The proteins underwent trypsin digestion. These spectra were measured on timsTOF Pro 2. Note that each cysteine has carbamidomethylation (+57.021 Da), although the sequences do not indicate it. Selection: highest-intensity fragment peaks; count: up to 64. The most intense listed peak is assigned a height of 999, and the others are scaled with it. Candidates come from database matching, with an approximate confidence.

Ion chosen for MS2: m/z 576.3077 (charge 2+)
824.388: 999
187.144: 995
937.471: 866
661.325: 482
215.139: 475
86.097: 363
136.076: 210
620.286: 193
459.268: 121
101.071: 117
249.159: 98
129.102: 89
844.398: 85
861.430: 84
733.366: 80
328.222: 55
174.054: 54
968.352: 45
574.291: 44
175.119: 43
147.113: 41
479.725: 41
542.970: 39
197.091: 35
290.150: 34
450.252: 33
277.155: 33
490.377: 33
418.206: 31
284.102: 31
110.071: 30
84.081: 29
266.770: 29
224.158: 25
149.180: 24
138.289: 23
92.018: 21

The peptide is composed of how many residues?
Peptide length = 10 residues.

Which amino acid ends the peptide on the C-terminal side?
That is arginine (R).

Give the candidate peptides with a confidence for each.
TIIYSDVQGR
How sure: confident
Other candidates: none

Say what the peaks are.
imm L/I 86.10
imm Q 101.07
imm Y 136.08
y1 175.12
a2 187.14
b2 215.14
int(IY-CO) 249.16
int(IY) 277.16
b3 328.22
y4 459.27
y5 574.29
y6 661.33
y7 824.39
y8 937.47

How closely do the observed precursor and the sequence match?
By calculation the m/z is 576.3064, which means an error of +2.3 ppm.

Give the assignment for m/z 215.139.
Peak m/z 215.139 -> b2: the first 2 residues (TI), charge 1+.

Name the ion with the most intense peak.
You are looking at y7 at m/z 824.388, which corresponds to the last 7 residues (YSDVQGR), charge 1+.

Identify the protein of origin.
ADP,ATP carrier protein (GSPATT00011101001, A0CXF2), residues 172 to 181; number of other genes with the same peptide: 2.